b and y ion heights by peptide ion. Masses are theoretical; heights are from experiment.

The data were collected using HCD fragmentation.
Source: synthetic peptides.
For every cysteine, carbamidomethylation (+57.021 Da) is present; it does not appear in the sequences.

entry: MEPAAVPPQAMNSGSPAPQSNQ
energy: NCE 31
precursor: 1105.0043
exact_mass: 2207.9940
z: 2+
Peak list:
(147.076, 104) = y(1)
(261.090, 130) = b(2)
(261.119, 73) = y(2)
(348.151, 97) = y(3)
(358.143, 156) = b(3)
(429.180, 54) = b(4)
(500.217, 404) = b(5)
(573.263, 1000) = y(5)
(599.286, 413) = b(6)
(644.300, 56) = y(6)
(741.353, 332) = y(7)
(828.385, 48) = y(8)
(885.406, 57) = y(9)
(972.438, 84) = y(10)
(1123.527, 38) = b(11)
(1288.559, 32) = y(13)
(1468.656, 41) = b(15)
(1513.670, 39) = y(15)
(1610.723, 659) = y(16)

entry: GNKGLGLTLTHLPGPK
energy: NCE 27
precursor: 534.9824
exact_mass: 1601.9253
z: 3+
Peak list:
(147.113, 173) = y(1)
(172.072, 56) = b(2)
(244.166, 88) = y(2)
(256.166, 35) = y(5) 2+
(301.187, 363) = y(3)
(324.695, 142) = y(6) 2+
(357.188, 42) = b(4)
(375.219, 198) = y(7) 2+
(398.240, 388) = y(4)
(431.761, 111) = y(8) 2+
(470.272, 71) = b(5)
(482.285, 133) = y(9) 2+
(511.324, 170) = y(5)
(527.294, 49) = b(6)
(538.827, 31) = y(10) 2+
(546.812, 98) = b(11) 2+
(567.338, 286) = y(11) 2+
(603.354, 125) = b(12) 2+
(623.880, 130) = y(12) 2+
(640.378, 96) = b(7)
(648.383, 332) = y(6)
(652.390, 1000) = y(13) 2+
(680.391, 486) = b(14) 2+
(716.438, 274) = y(14) 2+
(728.917, 25) = b(15) 2+
(741.425, 138) = b(8)
(749.430, 368) = y(7)
(854.509, 48) = b(9)
(862.515, 127) = y(8)
(955.557, 28) = b(10)
(963.562, 115) = y(9)

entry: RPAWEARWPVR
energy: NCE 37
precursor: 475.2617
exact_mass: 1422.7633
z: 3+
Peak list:
(175.119, 877) = y(1)
(186.124, 60) = y(3) 2+
(254.161, 93) = b(2)
(256.142, 38) = b(4) 2+
(274.187, 54) = y(2)
(320.664, 15) = b(5) 2+
(325.198, 171) = b(3)
(356.182, 31) = b(6) 2+
(371.240, 584) = y(3)
(392.732, 1000) = y(6) 2+
(434.233, 344) = b(7) 2+
(457.254, 38) = y(7) 2+
(511.278, 236) = b(4)
(527.273, 129) = b(8) 2+
(550.293, 129) = y(8) 2+
(557.319, 439) = y(4)
(575.799, 88) = b(9) 2+
(585.812, 225) = y(9) 2+
(625.333, 142) = b(10) 2+
(634.338, 954) = y(10) 2+
(640.320, 429) = b(5)
(711.357, 150) = b(6)
(784.458, 14) = y(6)
(867.458, 13) = b(7)

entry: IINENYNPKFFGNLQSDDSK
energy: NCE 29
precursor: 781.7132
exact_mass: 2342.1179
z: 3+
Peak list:
(147.113, 80) = y(1)
(227.175, 408) = b(2)
(234.145, 282) = y(2)
(341.218, 113) = b(3)
(349.172, 104) = y(3)
(464.199, 55) = y(4)
(470.261, 38) = b(4)
(551.231, 243) = y(5)
(584.304, 17) = b(5)
(679.289, 154) = y(6)
(693.338, 37) = y(12) 2+
(741.865, 215) = y(13) 2+
(747.367, 21) = b(6)
(776.383, 34) = b(13) 2+
(792.373, 85) = y(7)
(798.886, 86) = y(14) 2+
(861.410, 41) = b(7)
(880.418, 86) = y(15) 2+
(906.416, 67) = y(8)
(937.439, 206) = y(16) 2+
(963.438, 192) = y(9)
(1001.961, 184) = y(17) 2+
(1058.982, 1000) = y(18) 2+
(1110.506, 186) = y(10)
(1115.524, 174) = y(19) 2+
(1257.575, 177) = y(11)
(1482.722, 169) = y(13)
(1596.765, 35) = y(14)

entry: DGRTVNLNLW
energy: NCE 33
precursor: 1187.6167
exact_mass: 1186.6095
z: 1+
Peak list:
(205.097, 15) = y(1)
(318.181, 30) = y(2)
(329.157, 163) = b(3)
(430.204, 87) = b(4)
(432.224, 25) = y(3)
(529.273, 46) = b(5)
(643.316, 105) = b(6)
(659.351, 19) = y(5)
(756.400, 66) = b(7)
(758.420, 10) = y(6)
(870.443, 144) = b(8)
(983.527, 152) = b(9)
(1015.568, 23) = y(8)
(1072.590, 1000) = y(9)

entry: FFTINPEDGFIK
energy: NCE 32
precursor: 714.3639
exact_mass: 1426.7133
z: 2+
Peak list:
(147.113, 64) = y(1)
(260.197, 54) = y(2)
(295.144, 488) = b(2)
(396.192, 353) = b(3)
(403.208, 58) = y(7) 2+
(407.265, 40) = y(3)
(460.230, 35) = y(8) 2+
(464.287, 309) = y(4)
(509.276, 10) = b(4)
(579.314, 145) = y(5)
(623.319, 21) = b(5)
(708.356, 53) = y(6)
(805.409, 1000) = y(7)
(919.452, 665) = y(8)
(1032.536, 236) = y(9)
(1133.584, 388) = y(10)
(1280.652, 25) = y(11)

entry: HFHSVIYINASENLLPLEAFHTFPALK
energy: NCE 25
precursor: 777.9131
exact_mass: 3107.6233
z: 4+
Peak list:
(147.113, 81) = y(1)
(361.193, 300) = b(6) 2+
(428.287, 76) = y(4)
(442.724, 892) = b(7) 2+
(499.266, 568) = b(8) 2+
(556.288, 729) = b(9) 2+
(591.806, 829) = b(10) 2+
(608.294, 99) = b(5)
(635.322, 105) = b(11) 2+
(685.877, 970) = y(12) 2+
(721.378, 611) = b(6)
(742.404, 1000) = y(20) 3+
(742.419, 1000) = y(13) 2+
(756.865, 178) = b(13) 2+
(798.961, 262) = y(14) 2+
(813.407, 281) = b(14) 2+
(855.983, 379) = y(15) 2+
(884.441, 625) = b(7)
(920.504, 572) = y(16) 2+
(964.020, 821) = y(17) 2+
(997.525, 312) = b(8)
(999.538, 387) = y(18) 2+
(1056.560, 673) = y(19) 2+
(1182.605, 118) = b(10)
(1370.747, 600) = y(12)

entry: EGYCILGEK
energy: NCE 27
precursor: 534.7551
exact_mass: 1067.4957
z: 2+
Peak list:
(147.113, 202) = y(1)
(187.071, 73) = b(2)
(276.155, 80) = y(2)
(333.177, 1000) = y(3)
(360.191, 152) = y(6) 2+
(441.723, 245) = y(7) 2+
(446.261, 928) = y(4)
(470.234, 12) = y(8) 2+
(510.165, 12) = b(4)
(559.345, 625) = y(5)
(623.249, 7) = b(5)
(719.376, 606) = y(6)
(882.439, 149) = y(7)
(939.460, 90) = y(8)

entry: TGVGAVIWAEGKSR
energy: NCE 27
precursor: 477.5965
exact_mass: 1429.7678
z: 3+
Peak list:
(159.076, 202) = b(2)
(175.119, 15) = y(1)
(224.137, 6) = y(4) 2+
(258.145, 70) = b(3)
(262.151, 24) = y(2)
(288.659, 4) = y(5) 2+
(315.166, 15) = b(4)
(324.177, 18) = y(6) 2+
(386.203, 20) = b(5)
(390.246, 11) = y(3)
(417.217, 136) = y(7) 2+
(447.267, 81) = y(4)
(473.759, 185) = y(8) 2+
(485.272, 22) = b(6)
(523.293, 137) = y(9) 2+
(558.812, 118) = y(10) 2+
(576.310, 133) = y(5)
(587.322, 1000) = y(11) 2+
(598.356, 22) = b(7)
(636.857, 235) = y(12) 2+
(647.347, 252) = y(6)
(665.367, 223) = y(13) 2+
(784.435, 3) = b(8)
(833.426, 379) = y(7)
(946.510, 135) = y(8)
(1045.579, 19) = y(9)
(1173.637, 7) = y(11)

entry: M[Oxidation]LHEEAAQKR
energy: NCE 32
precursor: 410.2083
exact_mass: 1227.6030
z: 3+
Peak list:
(175.119, 1000) = y(1)
(303.214, 407) = y(2)
(431.272, 325) = y(3)
(484.749, 521) = y(8) 2+
(502.310, 337) = y(4)
(702.389, 195) = y(6)
(831.432, 229) = y(7)

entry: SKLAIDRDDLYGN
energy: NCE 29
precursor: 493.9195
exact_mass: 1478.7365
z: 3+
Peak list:
(133.061, 1000) = y(1)
(190.082, 479) = y(2)
(216.134, 250) = b(2)
(329.218, 103) = b(3)
(353.146, 47) = y(3)
(400.255, 70) = b(4)
(507.764, 649) = b(9) 2+
(564.306, 547) = b(10) 2+
(645.838, 126) = b(11) 2+
(674.349, 137) = b(12) 2+
(1014.521, 141) = b(9)
(1127.605, 218) = b(10)

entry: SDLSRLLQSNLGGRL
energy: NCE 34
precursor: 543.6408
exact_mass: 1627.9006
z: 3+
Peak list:
(132.102, 85) = y(1)
(203.066, 262) = b(2)
(258.169, 22) = y(5) 2+
(280.145, 24) = b(5) 2+
(288.203, 17) = y(2)
(316.150, 38) = b(3)
(336.687, 26) = b(6) 2+
(345.224, 82) = y(3)
(393.229, 15) = b(7) 2+
(402.246, 1000) = y(4)
(403.182, 11) = b(4)
(422.735, 13) = y(8) 2+
(457.259, 30) = b(8) 2+
(500.775, 13) = b(9) 2+
(515.330, 390) = y(5)
(559.283, 195) = b(5)
(613.870, 40) = y(11) 2+
(629.373, 218) = y(6)
(657.386, 500) = y(12) 2+
(672.367, 238) = b(6)
(713.928, 508) = y(13) 2+
(716.405, 400) = y(7)
(771.442, 102) = y(14) 2+
(785.452, 315) = b(7)
(844.464, 120) = y(8)
(913.510, 148) = b(8)
(957.548, 22) = y(9)
(1000.542, 49) = b(9)
(1070.632, 10) = y(10)
(1114.585, 129) = b(10)

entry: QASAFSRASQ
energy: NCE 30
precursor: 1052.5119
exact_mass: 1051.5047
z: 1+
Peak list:
(287.135, 152) = b(3)
(358.172, 202) = b(4)
(461.247, 133) = y(4)
(505.241, 158) = b(5)
(548.279, 117) = y(5)
(748.374, 316) = b(7)
(766.384, 125) = y(7)
(853.416, 131) = y(8)
(906.443, 417) = b(9)
(924.453, 1000) = y(9)

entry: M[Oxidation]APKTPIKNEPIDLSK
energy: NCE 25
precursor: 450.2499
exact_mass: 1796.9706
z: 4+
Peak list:
(147.113, 67) = y(1)
(174.118, 9) = y(3) 2+
(219.080, 116) = b(2)
(222.617, 6) = b(4) 2+
(231.632, 24) = y(4) 2+
(234.145, 202) = y(2)
(273.141, 27) = b(5) 2+
(288.174, 5) = y(5) 2+
(316.133, 4) = b(3)
(321.668, 26) = b(6) 2+
(333.188, 5) = b(9) 3+
(336.700, 114) = y(6) 2+
(347.229, 177) = y(3)
(376.202, 25) = b(10) 3+
(408.553, 183) = b(11) 3+
(418.575, 100) = y(11) 3+
(446.248, 71) = b(12) 3+
(452.257, 26) = y(12) 3+
(462.256, 1000) = y(4)
(484.590, 17) = b(13) 3+
(499.279, 20) = b(9) 2+
(522.285, 48) = b(14) 3+
(522.290, 48) = y(9) 2+
(527.307, 127) = y(14) 3+
(545.275, 42) = b(5)
(550.986, 38) = y(15) 3+
(563.800, 281) = b(10) 2+
(575.340, 120) = y(5)
(578.832, 30) = y(10) 2+
(612.326, 284) = b(11) 2+
(627.359, 198) = y(11) 2+
(642.328, 4) = b(6)
(668.868, 21) = b(12) 2+
(672.393, 101) = y(6)
(677.882, 32) = y(12) 2+
(726.382, 28) = b(13) 2+
(741.930, 3) = y(13) 2+
(755.412, 29) = b(7)
(801.435, 8) = y(7)
(883.507, 6) = b(8)
(915.478, 18) = y(8)
(1043.573, 11) = y(9)